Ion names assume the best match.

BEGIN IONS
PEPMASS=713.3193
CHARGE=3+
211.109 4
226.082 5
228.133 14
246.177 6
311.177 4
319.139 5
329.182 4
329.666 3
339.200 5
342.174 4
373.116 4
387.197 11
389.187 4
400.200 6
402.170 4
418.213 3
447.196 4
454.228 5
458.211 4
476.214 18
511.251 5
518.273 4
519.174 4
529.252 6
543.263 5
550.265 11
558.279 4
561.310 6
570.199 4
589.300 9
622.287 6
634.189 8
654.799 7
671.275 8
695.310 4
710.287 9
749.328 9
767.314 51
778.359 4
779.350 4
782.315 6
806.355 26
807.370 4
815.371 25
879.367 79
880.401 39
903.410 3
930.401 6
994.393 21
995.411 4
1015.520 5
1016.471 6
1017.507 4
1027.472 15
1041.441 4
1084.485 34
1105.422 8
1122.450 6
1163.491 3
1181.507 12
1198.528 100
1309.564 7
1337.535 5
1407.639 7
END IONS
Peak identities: y2 246.177, y5 622.287, y6 782.315, y7 879.367, y8 994.393, y9 1122.450, y12++ 695.310, b3 329.182, b4 476.214, b5 589.300, b6 749.328, b7 806.355, b8 903.410, b9 1016.471, y7-CH4SO 815.371, y8-CH4SO 930.401, y9-NH3 1105.422, b3-H2O 311.177, b4-H2O 458.211, a7 778.359, internal PLQ 339.200, internal DPC(cam) 373.116, internal QM(ox)I 389.187, internal PLQD 454.228
Leading candidate: LSQM(ox)IC(cam)GPLQDPC(cam)NM(ox)DVK (0.99)
Theoretical neutral mass: 2136.9312 Da; Matched intensity: 38%; Backbone bonds with an ion: 12 of 17; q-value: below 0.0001; Measured neutral mass: 2136.936 Da; Residues whose order the peaks leave open: L1-Q3, N14-D16, V17-K18

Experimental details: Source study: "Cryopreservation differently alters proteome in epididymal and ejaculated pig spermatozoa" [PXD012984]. The sample derives from Sus scrofa domesticus. For digestion, trypsin was used. Note that the instrument was TripleTOF 5600.